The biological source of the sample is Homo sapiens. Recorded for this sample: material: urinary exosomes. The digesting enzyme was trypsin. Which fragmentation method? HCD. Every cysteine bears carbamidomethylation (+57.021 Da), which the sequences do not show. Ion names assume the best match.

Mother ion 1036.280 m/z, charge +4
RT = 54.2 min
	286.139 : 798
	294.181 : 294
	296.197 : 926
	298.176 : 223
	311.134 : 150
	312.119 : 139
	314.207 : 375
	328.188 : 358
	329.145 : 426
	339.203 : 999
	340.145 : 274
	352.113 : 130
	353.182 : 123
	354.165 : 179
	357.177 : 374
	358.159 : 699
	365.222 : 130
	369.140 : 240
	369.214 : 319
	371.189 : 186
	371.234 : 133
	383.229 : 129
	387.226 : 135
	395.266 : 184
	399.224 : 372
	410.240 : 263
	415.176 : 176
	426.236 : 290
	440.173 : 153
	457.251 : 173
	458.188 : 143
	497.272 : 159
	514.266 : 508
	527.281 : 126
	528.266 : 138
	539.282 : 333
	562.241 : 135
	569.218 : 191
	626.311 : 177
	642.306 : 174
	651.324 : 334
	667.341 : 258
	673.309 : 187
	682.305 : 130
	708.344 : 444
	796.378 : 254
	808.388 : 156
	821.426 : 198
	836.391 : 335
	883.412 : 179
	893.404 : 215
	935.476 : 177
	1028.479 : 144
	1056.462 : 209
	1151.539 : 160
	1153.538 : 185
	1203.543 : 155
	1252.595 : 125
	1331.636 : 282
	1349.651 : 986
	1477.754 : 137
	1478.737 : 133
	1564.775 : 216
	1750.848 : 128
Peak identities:
ion	m/z
y2	294.181
y3	457.251
y4	514.266
y5	651.324
y6	708.344
y7	821.426
y8	935.476
y10	1151.539
y11	1252.595
y12	1349.651
y13	1477.754
y14	1564.775
y15	1750.848
b3	314.207
y12-H2O	1331.636
b3-H2O	296.197
b4-H2O	395.266
AVD internal	286.139
SPI internal	298.176
AEQ-H2O internal	311.134
DLV internal	328.188
AEQ internal	329.145
DLQ internal	357.177
LED internal	358.159
LSVS internal	387.226
DLVA internal	399.224
GHGY internal	415.176
Q(deam)AEQ internal	458.188
PTSENL internal	642.306
Top hit: ILSVSPIQ(deam)AEQELEDLVAVDLQWSKPTSENLGHGYFK, probability 25% / ILSVSPIQAEQ(deam)ELEDLVAVDLQWSKPTSENLGHGYFK, probability 25% / ILSVSPIQAEQELEDLVAVDLQWSKPTSENLGHGYFK isolated at M+1, probability 20% / ILSVSPIQAEQELEDLVAVDLQ(deam)WSKPTSENLGHGYFK, probability 15%
Protein's organism: Homo sapiens; Neutral mass: 4141.091 Da